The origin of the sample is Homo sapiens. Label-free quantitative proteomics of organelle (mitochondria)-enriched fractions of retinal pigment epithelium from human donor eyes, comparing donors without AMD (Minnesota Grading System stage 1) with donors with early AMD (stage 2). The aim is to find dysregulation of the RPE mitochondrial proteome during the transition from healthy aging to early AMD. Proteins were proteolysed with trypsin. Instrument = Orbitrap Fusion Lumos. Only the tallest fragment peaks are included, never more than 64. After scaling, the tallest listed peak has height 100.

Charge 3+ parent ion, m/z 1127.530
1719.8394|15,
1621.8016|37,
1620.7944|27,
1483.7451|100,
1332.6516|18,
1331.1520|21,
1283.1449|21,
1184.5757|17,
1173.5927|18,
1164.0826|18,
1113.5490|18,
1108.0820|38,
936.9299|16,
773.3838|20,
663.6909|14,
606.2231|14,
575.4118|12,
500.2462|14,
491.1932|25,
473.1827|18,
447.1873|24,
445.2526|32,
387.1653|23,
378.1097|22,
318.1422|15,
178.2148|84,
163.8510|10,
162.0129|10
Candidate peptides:
1. C[Pyro-carbamidomethyl]FSIDNPGYEPEVVAVHPGGDTVAIGGVDGNVR (about even, 40%)
What each peak is:
mz,ion
318.1422,int(PGY)
378.1097,b3
445.2526,y4
447.1873,int(PGYE)
473.1827,b4-H2O
491.1932,b4
606.2231,b5
773.3838,y8
1108.0820,y23++
1164.0826,y24-NH3++
1331.1520,y27++
1483.7451,y16
1620.7944,y17
1621.8016,y17 isotope
1719.8394,y18